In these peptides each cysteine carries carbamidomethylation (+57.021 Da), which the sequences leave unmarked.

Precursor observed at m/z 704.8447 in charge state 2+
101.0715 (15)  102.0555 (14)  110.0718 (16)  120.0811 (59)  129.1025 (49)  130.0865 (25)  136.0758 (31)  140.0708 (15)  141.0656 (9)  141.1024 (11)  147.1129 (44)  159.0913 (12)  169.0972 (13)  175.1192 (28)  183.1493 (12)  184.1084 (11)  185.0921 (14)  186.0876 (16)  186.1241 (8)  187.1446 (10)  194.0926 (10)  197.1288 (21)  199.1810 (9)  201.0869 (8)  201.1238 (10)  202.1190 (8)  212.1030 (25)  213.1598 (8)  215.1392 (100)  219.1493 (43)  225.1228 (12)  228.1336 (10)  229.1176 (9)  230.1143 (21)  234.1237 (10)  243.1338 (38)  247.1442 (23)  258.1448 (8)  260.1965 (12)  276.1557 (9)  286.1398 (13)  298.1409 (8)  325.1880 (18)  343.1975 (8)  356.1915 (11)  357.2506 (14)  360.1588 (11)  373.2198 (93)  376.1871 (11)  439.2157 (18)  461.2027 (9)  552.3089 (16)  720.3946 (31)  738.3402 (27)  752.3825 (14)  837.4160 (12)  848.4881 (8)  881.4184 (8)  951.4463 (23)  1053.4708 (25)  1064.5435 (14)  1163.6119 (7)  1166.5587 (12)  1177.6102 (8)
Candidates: {"ELLGDEAELYEK": "99%"}
Calculated monoisotopic mass: 1407.6769 Da; Precursor error: -1.5 ppm; Matched intensity: 34%; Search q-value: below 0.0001; Organism: Bordetella bronchiseptica; Observed mass: 1407.675 Da; Residues whose order the peaks leave open: E1-L2, G4-D5, A7-L9
Fragment ions:
147.1129: y1
276.1557: y2
439.2157: y3
752.3825: y6
881.4184: y7
1053.4708: y9
1166.5587: y10
243.1338: b2
129.1025: y1-H2O
130.0865: y1-NH3
258.1448: y2-H2O
225.1228: b2-H2O
102.0555: a1
215.1392: a2
286.1398: LGD internal
136.0758: immonium Y
Probable second peptide in the scan: QTLLNVSYDPTR (2+), giving y1 175.1192, b2 230.1143, b3 343.1975, y3 373.2198, y6 738.3402, y7 837.4160, y9 1064.5435

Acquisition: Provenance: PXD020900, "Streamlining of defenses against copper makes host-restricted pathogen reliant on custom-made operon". Sampled organism(s): Bordetella bronchiseptica. The study examines how Bordetella species cope with copper excess. Bacteria grown in Stainer-Scholte medium with or without 2 mM CuSO4 were analysed by shotgun proteomics of soluble and insoluble fractions to find copper-induced proteins. Recorded for this sample: material: cells; medium: Stainer-Scholte medium. Enzymatic digestion was performed using trypsin. Spectrometer: Q Exactive.